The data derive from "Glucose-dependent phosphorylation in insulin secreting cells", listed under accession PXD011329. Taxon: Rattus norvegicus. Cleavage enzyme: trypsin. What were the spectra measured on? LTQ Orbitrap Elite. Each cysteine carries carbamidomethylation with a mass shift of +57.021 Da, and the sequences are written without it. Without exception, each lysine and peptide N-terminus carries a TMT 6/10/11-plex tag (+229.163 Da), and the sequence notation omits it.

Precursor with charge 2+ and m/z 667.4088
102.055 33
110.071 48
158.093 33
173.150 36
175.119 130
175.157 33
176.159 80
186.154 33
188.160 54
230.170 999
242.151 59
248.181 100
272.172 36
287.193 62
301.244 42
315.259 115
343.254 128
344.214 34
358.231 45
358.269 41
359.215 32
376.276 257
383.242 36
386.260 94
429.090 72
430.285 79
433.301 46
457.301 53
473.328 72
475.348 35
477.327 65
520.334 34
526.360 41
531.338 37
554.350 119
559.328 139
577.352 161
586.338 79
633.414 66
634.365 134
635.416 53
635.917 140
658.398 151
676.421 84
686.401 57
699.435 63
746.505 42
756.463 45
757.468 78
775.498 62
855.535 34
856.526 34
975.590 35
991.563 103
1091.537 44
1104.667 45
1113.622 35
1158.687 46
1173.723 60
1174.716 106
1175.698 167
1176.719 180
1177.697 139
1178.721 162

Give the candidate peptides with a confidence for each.
LSEVVGSGK [99%]

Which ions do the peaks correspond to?
102.055 immonium E; 230.170 cleaved tag; 315.259 a1; 343.254 b1; 358.269 y1-18; 376.276 y1; 430.285 b2; 433.301 y2; 520.334 y3; 531.338 a3; 559.328 b3; 577.352 y4; 658.398 b4; 676.421 y5; 757.468 b5; 775.498 y6; 991.563 y8